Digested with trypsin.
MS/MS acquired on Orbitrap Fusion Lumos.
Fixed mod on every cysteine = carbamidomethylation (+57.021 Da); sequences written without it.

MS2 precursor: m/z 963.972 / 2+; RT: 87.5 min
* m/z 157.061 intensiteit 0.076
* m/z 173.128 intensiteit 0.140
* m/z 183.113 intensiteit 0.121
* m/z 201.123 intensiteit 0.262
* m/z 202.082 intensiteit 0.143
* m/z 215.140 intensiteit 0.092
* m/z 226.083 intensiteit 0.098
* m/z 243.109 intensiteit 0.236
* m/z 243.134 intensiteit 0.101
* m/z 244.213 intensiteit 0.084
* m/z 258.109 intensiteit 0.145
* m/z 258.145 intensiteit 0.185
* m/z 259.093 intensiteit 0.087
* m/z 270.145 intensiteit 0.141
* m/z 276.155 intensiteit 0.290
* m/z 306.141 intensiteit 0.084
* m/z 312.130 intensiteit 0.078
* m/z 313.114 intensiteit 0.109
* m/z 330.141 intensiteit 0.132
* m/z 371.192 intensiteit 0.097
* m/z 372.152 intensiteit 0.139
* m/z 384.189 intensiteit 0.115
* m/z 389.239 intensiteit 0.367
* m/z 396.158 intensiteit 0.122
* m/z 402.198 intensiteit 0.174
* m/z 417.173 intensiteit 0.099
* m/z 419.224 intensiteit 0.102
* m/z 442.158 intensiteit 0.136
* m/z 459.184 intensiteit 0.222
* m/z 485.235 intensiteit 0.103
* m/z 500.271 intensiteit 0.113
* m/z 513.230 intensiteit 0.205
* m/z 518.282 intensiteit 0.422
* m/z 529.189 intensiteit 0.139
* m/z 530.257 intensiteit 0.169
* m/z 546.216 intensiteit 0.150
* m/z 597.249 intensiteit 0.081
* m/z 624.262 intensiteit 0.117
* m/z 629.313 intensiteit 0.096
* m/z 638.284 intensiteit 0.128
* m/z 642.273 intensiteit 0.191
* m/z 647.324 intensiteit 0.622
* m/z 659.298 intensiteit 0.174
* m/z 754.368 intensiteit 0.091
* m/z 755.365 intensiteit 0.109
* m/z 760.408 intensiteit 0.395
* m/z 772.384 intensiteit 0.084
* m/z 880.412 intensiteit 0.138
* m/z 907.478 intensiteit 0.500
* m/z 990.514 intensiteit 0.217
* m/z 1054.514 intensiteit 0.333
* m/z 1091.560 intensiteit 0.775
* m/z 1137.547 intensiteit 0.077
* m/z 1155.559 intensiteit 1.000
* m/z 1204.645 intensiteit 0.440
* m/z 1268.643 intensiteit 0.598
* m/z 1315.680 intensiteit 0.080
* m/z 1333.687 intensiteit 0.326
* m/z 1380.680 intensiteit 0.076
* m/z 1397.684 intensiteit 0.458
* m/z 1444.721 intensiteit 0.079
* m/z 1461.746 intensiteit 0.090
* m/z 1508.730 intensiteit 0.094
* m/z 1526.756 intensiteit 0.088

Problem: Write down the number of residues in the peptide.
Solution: Number of residues: 16.

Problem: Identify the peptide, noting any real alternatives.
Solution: LSSNQEITM(ox)FIEELEK
Reliability: 0.99

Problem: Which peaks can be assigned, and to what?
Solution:
173.128	a2
183.113	b2-H2O
201.123	b2
202.082	int SN
215.140	int IT
243.109	int NQ
243.134	int EI
258.109	int QE
258.145	y2-H2O
259.093	int EE
270.145	b3-H2O
276.155	y2
312.130	int SNQ-H2O
330.141	int SNQ
371.192	int QEI
372.152	int NQE
384.189	b4-H2O
389.239	y3
396.158	int TM(ox)F
402.198	b4
417.173	int SSNQ
459.184	int SNQE
485.235	int NQEI
500.271	y4-H2O
513.230	b5-NH3
518.282	y4
530.257	b5
629.313	y5-H2O
642.273	b6-NH3
647.324	y5
659.298	b6
754.368	b7-H2O
760.408	y6
772.384	b7
907.478	y7
990.514	y8-CH4SO
1054.514	y8
1091.560	y9-CH4SO
1137.547	y9-H2O
1155.559	y9
1204.645	y10-CH4SO
1268.643	y10
1333.687	y11-CH4SO
1397.684	y11
1461.746	y12-CH4SO
1508.730	y12-NH3

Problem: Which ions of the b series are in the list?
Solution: b2, b4, b5, b6 and b7.

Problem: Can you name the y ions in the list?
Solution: y2, y3, y4, y5, y6, y7, y8, y9, y10 and y11.

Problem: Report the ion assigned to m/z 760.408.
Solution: The m/z 760.408 peak is y6, meaning the last 6 residues (IEELEK), charge 1+.

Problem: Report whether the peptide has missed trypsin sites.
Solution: No.